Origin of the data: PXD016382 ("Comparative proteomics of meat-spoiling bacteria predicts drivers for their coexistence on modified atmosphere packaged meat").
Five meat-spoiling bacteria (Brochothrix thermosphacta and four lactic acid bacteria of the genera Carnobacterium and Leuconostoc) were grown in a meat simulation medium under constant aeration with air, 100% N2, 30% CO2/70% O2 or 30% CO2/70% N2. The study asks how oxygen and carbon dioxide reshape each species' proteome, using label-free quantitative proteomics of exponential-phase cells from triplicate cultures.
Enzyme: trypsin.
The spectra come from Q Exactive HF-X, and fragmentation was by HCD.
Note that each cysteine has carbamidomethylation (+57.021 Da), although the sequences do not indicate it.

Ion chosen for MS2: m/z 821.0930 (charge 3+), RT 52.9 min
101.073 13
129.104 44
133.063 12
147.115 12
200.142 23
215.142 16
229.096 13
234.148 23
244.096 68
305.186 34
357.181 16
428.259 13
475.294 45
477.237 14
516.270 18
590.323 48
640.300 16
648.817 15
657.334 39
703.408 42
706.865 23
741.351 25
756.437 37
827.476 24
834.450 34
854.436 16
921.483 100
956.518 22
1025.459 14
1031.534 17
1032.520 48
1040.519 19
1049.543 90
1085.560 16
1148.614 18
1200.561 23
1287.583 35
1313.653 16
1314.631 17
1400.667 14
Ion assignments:
  147.12 y1
  234.15 y2
  305.19 y3
  475.29 y5
  590.32 y6
  703.41 y7
  834.45 y8
  921.48 y9
  1049.54 y10
  1148.61 y11
  200.14 b2
  428.26 b4
  756.44 b7
  827.48 b8
  956.52 b9
  1085.56 b10
  1313.65 b12
  657.33 b12^2+
  706.87 b13^2+
  129.10 y1-18
  1031.53 y10-18
  1032.52 y10-17
  516.27 y10-18^2+
  648.82 b12-17^2+
  229.10 internal NN
  244.10 internal EN
  357.18 internal DGLA
  101.07 Q immonium
Match: AKVETQVAEENNVQSMIDGLASK
Probability: 99%
Other contenders: none close
Modified residues: none; Theoretical neutral mass: 2460.2166 Da; Precursor mass error: +16.5 ppm; Share of listed intensity explained: 81%; Bonds covered: 16 of 22; From protein: Aldehyde-alcohol dehydrogenase (CKN69_12380, A0A2R8A1J6); Location: 4-26; Species: Carnobacterium divergens; Precursor neutral mass: 2460.257 Da; Order taken from the database: A1-K2, V3-E4, T5-V7, G19-L20